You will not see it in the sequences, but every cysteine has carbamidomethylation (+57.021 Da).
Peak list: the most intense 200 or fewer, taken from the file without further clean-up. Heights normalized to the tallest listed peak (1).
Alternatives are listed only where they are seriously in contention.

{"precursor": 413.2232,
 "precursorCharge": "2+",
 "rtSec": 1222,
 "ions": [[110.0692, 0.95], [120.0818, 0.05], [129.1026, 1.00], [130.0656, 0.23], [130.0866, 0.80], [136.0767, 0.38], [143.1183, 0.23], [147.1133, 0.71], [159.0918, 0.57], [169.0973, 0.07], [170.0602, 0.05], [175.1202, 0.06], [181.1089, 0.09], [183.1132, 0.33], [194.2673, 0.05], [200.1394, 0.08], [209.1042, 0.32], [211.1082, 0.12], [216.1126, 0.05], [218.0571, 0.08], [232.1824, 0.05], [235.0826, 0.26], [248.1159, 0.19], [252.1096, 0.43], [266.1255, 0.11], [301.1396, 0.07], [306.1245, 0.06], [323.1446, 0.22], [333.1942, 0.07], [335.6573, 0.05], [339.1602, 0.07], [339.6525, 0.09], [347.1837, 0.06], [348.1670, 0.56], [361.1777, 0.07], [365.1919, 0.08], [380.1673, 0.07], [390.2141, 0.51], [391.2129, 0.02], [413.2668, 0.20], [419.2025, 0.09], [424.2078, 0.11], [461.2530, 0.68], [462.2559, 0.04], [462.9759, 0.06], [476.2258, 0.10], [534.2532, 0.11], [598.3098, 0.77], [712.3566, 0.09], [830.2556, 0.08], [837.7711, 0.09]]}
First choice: LNHAGWK
Confidence: 0.99
Modified residues: none; Monoisotopic mass: 824.4293 Da; Error: +3.1 ppm; Bond coverage: 6 of 6; Source protein: Flagellar filament outer layer protein FlaA (HMPREF9195_00015, A0AA87NS52); Location: 165-171; Precursor neutral mass: 824.432 Da
Fragment matches:
  110.0692 immonium H
  129.1026 y1-H2O
  130.0866 y1-NH3
  147.1133 y1
  159.0918 immonium W
  181.1089 internal HA-CO
  200.1394 a2
  209.1042 internal HA
  211.1082 b2-NH3
  252.1096 internal NH
  266.1255 internal HAG
  323.1446 internal NHA
  333.1942 y2
  347.1837 b3-H2O
  348.1670 b3-NH3
  365.1919 b3
  380.1673 internal NHAG
  390.2141 y3
  419.2025 b4-NH3
  461.2530 y4
  462.2559 y4 isotope
  476.2258 b5-NH3
  598.3098 y5
  712.3566 y6

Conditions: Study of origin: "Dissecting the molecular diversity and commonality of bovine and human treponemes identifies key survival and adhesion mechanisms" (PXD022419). Sample conditions: material: cell pellet. Proteins were proteolysed with trypsin. MS/MS acquired on Q Exactive.